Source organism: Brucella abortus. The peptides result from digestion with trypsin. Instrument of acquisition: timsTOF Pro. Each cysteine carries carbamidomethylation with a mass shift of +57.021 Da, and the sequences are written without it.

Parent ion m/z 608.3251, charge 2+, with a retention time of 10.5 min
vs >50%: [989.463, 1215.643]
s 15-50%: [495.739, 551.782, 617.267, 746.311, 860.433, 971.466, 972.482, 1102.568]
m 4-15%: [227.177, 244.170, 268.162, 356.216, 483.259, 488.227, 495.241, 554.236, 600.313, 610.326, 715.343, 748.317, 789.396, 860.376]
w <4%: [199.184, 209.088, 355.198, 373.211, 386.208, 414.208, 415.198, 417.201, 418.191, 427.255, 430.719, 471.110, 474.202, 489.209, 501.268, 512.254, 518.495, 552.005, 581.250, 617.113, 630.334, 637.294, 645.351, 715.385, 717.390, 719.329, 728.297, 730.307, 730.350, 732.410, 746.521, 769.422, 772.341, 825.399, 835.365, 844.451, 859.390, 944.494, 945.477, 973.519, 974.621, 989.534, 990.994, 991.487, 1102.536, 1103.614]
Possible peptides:
#1 IIEACKQEPK: 0.99
Monoisotopic mass: 1214.6329 Da
Error: +2.3 ppm
Explained intensity: 66%
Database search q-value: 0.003
Precursor neutral mass: 1214.636 Da
Order not shown by the fragments: C5-K6, P9-K10
Ions assigned: parent at 1215.643, y8 at 989.463, y8-H2O at 971.466, y9 at 1102.568, y7 at 860.433, b8 at 972.482, y9²⁺ at 551.782, y6 at 789.396, y8²⁺ at 495.241, b3 at 356.216, y4-H2O at 483.259, int ACKQ at 488.227, y2 at 244.170, b2 at 227.177, y4 at 501.268, y3-H2O at 355.198, a2 at 199.184, int IEAC at 474.202, b4 at 427.255, int KQE at 386.208, y3 at 373.211, y7²⁺ at 430.719, a8 at 944.494, b6 at 715.385